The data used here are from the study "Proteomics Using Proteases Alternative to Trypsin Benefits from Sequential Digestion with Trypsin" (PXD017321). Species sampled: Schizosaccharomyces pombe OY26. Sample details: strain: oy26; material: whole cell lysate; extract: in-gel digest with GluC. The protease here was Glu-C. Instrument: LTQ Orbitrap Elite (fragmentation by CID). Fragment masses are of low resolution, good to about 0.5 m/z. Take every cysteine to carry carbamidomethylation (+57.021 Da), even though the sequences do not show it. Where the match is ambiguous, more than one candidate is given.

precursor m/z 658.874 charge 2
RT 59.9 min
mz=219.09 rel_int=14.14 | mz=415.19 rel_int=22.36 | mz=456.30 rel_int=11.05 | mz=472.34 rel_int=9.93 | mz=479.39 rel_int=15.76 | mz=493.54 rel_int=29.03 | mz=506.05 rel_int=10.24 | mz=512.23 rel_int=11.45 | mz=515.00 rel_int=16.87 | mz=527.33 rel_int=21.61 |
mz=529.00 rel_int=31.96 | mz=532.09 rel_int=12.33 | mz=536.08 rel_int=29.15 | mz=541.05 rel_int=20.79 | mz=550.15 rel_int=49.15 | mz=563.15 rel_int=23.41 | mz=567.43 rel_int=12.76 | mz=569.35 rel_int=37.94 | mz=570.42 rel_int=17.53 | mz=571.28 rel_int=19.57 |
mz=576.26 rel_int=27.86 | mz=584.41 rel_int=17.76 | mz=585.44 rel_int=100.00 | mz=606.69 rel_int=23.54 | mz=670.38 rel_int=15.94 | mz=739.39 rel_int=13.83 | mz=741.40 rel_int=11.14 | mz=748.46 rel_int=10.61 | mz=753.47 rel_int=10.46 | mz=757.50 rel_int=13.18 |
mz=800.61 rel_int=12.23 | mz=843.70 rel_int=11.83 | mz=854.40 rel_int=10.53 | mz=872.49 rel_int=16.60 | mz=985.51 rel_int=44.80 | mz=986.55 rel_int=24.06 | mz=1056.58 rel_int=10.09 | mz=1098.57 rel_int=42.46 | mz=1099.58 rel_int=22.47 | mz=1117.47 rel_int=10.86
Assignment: AKGKALTSDILAE [99%]
Calculated monoisotopic mass: 1315.7347 Da
Share of listed intensity explained: 50%
Source protein: Hexokinase-1 (hxk1, Q09756)
Residues: 468-480
Taxon: Schizosaccharomyces pombe
Neutral mass: 1315.733 Da
Order not shown by the fragments: A1-K2, G3-A5
Marked peaks:
  219.09 y2
  456.30 b5
  550.15 b11^2 or y11-H2O^2
  569.35 b6
  570.42 b6+i
  585.44 b12^2
  670.38 b7
  739.39 b8-H2O
  748.46 y7
  757.50 b8
  854.40 b9-H2O
  872.49 b9
  985.51 b10
  986.55 b10+i
  1098.57 b11
  1117.47 y11